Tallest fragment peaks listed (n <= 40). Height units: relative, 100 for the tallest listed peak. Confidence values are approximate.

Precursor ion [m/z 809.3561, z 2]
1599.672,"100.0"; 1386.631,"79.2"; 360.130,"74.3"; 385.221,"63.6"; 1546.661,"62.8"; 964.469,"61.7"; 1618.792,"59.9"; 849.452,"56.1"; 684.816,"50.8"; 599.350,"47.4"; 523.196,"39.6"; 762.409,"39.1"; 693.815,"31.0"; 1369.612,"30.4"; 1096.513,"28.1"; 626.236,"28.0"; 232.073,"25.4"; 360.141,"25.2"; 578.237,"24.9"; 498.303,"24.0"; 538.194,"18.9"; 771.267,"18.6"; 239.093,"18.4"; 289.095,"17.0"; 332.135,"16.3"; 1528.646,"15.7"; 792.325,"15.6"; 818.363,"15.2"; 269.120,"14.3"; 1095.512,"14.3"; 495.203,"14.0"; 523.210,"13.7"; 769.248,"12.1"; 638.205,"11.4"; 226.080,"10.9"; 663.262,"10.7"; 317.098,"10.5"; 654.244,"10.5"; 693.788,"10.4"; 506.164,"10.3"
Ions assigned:
- y11, 1386.63
- b3, 360.13
- y3, 385.22
- y12, 1546.66
- y8, 964.47
- y7, 849.45
- y11-H2O++, 684.82
- y5, 599.35
- b4, 523.20
- y6, 762.41
- y11++, 693.82
- y11-NH3, 1369.61
- b2, 232.07
- y4, 498.30
- int. QYMD, 538.19
- int. C[Carbamidomethyl]Q, 289.10
- a3, 332.14
- y12-H2O, 1528.65
- y9, 1095.51
- a4, 495.20
- b5, 654.24
- b4-NH3, 506.16
Shortlist:
- AC[Carbamidomethyl]QYMDSYTIHTK (99%)
Calculated monoisotopic mass: 1616.6963 Da
Error: +0.8 ppm
Matched intensity: 65%
Bond coverage: 10 of 12
Protein's organism: Saccharomyces cerevisiae
Neutral mass: 1616.698 Da
Stretches of unproven order: H11-K13

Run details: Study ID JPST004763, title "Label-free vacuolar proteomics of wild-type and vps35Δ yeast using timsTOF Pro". Organism of origin: Saccharomyces cerevisiae. Conditions of this sample: strain: BY4741; material: isolated vacuoles; genotype: vps35 deletion; time: stationary phase. Protease for the digest: trypsin. The data come from timsTOF Pro.